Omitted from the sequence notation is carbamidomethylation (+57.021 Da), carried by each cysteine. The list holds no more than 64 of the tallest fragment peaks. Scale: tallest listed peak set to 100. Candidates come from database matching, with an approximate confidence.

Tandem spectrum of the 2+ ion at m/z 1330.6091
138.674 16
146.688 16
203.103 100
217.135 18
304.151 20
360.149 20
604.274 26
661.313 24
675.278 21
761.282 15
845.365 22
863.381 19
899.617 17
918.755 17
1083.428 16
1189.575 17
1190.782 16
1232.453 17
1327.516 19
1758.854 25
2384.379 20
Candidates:
#1 SSSGSM[Oxidation]WYGPDRPLFLGPFSGNTPS (0.60)
Peak annotations: y2 at 203.103, y17 at 1758.854, y9-18 at 845.365, SGNT internal at 360.149, y3 at 304.151, b12 at 1327.516, y9 at 863.381

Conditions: Species: Physcomitrium patens. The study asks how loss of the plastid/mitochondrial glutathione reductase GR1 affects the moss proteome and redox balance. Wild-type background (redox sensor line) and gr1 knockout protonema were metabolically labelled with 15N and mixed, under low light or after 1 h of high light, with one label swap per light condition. Digestion: trypsin. Instrument = Q Exactive; fragmentation = HCD.